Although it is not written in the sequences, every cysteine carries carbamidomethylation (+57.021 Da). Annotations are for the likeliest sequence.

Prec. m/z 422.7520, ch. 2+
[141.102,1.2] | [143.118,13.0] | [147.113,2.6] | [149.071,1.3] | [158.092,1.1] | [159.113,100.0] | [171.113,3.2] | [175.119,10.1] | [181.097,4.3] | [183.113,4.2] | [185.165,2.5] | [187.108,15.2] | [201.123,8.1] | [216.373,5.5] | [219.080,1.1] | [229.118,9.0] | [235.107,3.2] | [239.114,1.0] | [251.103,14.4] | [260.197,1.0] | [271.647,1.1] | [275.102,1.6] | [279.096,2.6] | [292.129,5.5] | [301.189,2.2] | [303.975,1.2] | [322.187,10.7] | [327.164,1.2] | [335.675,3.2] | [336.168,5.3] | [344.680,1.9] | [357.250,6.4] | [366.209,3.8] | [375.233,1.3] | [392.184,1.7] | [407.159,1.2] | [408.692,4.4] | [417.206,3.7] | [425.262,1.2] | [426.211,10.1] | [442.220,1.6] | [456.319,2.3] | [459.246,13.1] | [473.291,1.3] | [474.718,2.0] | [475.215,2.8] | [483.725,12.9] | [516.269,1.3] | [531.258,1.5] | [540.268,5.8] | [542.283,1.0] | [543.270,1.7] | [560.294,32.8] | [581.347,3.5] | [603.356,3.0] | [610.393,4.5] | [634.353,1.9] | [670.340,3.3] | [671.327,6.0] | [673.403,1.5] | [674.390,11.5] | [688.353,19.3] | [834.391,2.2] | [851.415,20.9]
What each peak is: 143.118 [a2], 147.113 [y1], 171.113 [b2], 260.197 [y2], 357.250 [y3], 456.319 [y4], 603.356 [y5], 610.393 [y6-CH4SO], 674.390 [y6]
Best candidate: GLAM(ox)VPLK (prob. 90%)
Formula: C38H69N9O10S | Calculated mass: 843.4888 Da | Mass error: +0.8 ppm | Bond coverage: 6 of 7 | Neutral mass: 843.489 Da
Apparently also in the isolation window: SVIDYQTHFR, 3+, precursor 422.55. Ions: 175.119 [y1], 187.108 [b2], 322.187 [y2], 459.246 [y3], 560.294 [y4], 688.353 [y5], 851.415 [y6]

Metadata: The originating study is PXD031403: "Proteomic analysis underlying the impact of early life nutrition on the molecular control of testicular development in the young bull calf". The sample analysed here came from Bos taurus. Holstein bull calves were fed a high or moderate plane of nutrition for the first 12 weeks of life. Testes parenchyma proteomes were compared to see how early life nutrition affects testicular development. Proteins were digested with trypsin. Instrument and fragmentation method: Q Exactive, HCD.